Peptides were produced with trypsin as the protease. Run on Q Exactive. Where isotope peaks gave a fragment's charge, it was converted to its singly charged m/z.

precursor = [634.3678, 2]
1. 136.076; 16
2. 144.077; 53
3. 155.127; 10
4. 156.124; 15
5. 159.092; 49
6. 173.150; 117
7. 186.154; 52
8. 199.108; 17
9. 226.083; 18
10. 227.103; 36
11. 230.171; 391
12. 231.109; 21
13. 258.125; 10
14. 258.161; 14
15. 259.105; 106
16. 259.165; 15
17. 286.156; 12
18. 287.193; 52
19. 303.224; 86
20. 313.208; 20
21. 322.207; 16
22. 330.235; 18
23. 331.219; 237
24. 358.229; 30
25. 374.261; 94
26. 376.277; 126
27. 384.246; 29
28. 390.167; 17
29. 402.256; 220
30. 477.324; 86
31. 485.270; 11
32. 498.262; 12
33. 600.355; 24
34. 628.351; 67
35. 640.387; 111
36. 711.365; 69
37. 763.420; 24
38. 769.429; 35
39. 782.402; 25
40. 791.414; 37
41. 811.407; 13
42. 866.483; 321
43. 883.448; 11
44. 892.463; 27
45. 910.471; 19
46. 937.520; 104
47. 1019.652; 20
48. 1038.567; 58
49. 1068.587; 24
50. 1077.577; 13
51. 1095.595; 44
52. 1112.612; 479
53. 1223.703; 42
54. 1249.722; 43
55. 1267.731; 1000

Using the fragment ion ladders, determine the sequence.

The precursor m/z of 634.3678 at charge 2+ translates to a neutral mass of 1266.721 Da.

The y series goes from the C-terminus, and its starting value is water plus a proton (19.018):
y1 376.277: +357.259 = K(+229.16)
y2 477.324: +101.047 = T
y3 640.387: +163.063 = Y
y4 769.429: +129.042 = E
y5 866.483: +97.054 = P
y6 937.520: +71.037 = A
Mass difference, last y ion to MH+: 330.21 = T with the terminal +229.16

b series, N-terminal residue first, counted from a proton (1.007):
b1 331.219: +330.212 = T with the terminal +229.16
b2 402.256: +71.037 = A
b4 628.351: +226.095 = a mass that would fit E + P
b5 791.414: +163.063 = Y
b6 892.463: +101.049 = T
Last b ion to whole peptide (MH+, less water): 357.25 = K(+229.16)

Result: [+229.1629]-TAPEYTK[+229.1629], 1266.723 Da (calculated).

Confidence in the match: confident
Explained peaks: 136.076 immonium Y, 230.171 whole tag, 303.224 a1, 331.219 b1, 374.261 a2, 376.277 y1, 384.246 b2-H2O, 390.167 int. PEY, 402.256 b2, 477.324 y2, 600.355 a4, 628.351 b4, 640.387 y3, 763.420 a5, 769.429 y4, 791.414 b5, 866.483 y5, 892.463 b6, 937.520 y6, 1267.731 parent